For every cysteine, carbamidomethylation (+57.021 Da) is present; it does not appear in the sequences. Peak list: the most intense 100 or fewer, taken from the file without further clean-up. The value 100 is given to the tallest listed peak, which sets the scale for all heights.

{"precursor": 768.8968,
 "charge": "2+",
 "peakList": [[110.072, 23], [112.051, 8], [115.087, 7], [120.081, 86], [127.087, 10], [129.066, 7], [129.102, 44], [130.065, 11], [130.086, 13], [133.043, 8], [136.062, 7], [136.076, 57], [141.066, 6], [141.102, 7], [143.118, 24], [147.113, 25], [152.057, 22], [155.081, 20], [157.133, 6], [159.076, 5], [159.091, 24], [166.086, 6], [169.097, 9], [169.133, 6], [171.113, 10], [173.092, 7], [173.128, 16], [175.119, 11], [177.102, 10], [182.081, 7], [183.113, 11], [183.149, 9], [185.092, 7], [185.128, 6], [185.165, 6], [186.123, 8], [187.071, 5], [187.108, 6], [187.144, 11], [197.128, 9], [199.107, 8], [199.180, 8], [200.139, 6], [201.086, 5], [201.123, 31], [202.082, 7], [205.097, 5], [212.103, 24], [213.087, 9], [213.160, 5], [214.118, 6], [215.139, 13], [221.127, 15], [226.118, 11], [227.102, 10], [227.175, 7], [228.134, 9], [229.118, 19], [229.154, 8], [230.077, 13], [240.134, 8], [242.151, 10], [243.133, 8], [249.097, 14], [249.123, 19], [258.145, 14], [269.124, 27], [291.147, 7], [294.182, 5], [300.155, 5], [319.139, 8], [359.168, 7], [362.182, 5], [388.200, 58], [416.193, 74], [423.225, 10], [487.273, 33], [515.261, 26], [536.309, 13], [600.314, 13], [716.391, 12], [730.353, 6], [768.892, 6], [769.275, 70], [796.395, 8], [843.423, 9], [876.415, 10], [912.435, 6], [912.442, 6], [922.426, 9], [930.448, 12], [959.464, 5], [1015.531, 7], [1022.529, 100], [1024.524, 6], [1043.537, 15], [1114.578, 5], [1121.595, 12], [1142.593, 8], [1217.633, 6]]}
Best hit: PGGGFVPNFQLFEK (confident)
Modifications: none; Formula: C74H105N17O19; Precursor mass error: +1.2 ppm; From protein: Glutathione peroxidase 3 (Gpx3, P46412); Protein positions: 124-137; Neutral mass: 1535.779 Da; Residues whose order the peaks leave open: P1-G2, P7-Q10, F12-E13
Assignments:
  120.08 immonium F
  127.09 a2
  129.10 y1-H2O
  130.09 y1-NH3
  147.11 y1
  155.08 b2
  212.10 b3
  258.15 y2-H2O
  269.12 b4
  319.14 int(GGGF)
  388.20 a5
  416.19 b5
  423.23 y3
  515.26 b6
  536.31 y4
  600.31 int(PNFQL)
  768.89 prec++
  1022.53 y8
  1121.60 y9

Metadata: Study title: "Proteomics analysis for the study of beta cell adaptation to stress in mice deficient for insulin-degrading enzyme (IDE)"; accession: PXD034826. The sample analysed here came from Mus musculus. Islets (~100 per mouse) lysed in RIPA, ethanol-precipitated, reduced/alkylated (TCEP/CAA), trypsin digested; nanoLC on 50 cm C18 column, 180 min gradient, Q Exactive Plus, top-10 data-dependent HCD, triplicate injections. Sample conditions: strain: NOD; material: pancreatic islets. Enzyme used for proteolysis: trypsin. Fragment peaks have been charge-reduced to 1+ wherever their charge could be determined.